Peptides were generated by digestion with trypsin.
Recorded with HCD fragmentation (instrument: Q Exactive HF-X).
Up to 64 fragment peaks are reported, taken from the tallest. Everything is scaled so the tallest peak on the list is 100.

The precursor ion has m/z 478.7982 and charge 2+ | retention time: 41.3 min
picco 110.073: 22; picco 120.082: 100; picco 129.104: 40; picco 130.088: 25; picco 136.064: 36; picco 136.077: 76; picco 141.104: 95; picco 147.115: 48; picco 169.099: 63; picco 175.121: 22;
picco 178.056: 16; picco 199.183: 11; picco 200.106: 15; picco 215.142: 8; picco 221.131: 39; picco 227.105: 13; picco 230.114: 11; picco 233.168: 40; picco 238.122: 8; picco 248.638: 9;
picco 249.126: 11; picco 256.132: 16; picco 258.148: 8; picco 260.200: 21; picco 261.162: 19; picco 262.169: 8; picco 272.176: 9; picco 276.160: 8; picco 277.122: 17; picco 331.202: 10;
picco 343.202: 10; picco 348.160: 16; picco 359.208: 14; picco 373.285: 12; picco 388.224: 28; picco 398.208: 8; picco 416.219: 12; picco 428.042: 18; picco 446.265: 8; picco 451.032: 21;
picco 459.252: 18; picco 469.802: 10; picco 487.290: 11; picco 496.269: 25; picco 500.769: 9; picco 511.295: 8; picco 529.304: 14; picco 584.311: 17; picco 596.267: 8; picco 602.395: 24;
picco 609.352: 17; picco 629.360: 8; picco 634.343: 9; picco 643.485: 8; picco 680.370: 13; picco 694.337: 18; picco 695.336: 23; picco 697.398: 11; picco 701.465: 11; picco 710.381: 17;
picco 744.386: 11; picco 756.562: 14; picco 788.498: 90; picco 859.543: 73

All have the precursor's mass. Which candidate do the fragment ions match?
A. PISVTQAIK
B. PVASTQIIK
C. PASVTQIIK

The answer is C.

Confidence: 0.99
Annotation:
147.115  y1
260.200  y2
373.285  y3
602.395  y5
701.465  y6
788.498  y7
859.543  y8
169.099  b2
256.132  b3
584.311  b6
697.398  b7
129.104  y1-H2O
130.088  y1-NH3
238.122  b3-H2O
680.370  b7-NH3
141.104  a2
258.148  int(ASV)
343.202  int(TQI)
416.219  int(SVTQ)